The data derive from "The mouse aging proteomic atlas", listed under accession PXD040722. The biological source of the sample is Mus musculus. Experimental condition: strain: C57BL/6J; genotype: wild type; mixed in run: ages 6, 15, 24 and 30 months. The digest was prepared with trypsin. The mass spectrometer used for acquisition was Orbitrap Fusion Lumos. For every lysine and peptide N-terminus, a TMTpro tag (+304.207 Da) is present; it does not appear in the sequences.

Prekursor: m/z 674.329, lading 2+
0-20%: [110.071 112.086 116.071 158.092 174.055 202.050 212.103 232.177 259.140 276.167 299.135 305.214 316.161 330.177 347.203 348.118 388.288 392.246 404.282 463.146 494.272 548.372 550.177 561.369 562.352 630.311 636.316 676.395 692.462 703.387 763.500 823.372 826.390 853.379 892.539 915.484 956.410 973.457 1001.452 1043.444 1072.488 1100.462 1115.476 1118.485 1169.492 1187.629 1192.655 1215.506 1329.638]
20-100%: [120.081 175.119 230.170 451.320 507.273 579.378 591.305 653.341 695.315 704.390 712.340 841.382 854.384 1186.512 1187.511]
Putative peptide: SDEW(+31.99)FATR
How sure: good
Mods: dioxidation on W4
Molecular formula: C53[13C]7H87N13[15N]2O20
Calculated monoisotopic mass: 1346.6427 Da
Backbone bonds with an ion: 7 of 7
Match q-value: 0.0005
Protein match: Glyoxalase domain-containing protein 4 (Glod4, Q9CPV4)
Protein's organism: Mus musculus
Precursor neutral mass: 1346.643 Da
Order not shown by the fragments: none
Annotation: 112.086 imm(R-NH3), 120.081 imm(F), 158.092 y1-NH3, 175.119 y1, 259.140 y2-NH3, 276.167 y2, 305.214 tag ion, 330.177 y3-NH3, 347.203 y3, 348.118 int(EW(+31.99)), 392.246 b1, 463.146 int(DEW(+31.99)), 494.272 y4, 507.273 b2, 636.316 b3, 695.315 y5-NH3, 712.340 y5, 823.372 y6-H2O, 826.390 a4, 841.382 y6, 854.384 b4, 956.410 y7, 973.457 a5, 1001.452 b5, 1072.488 b6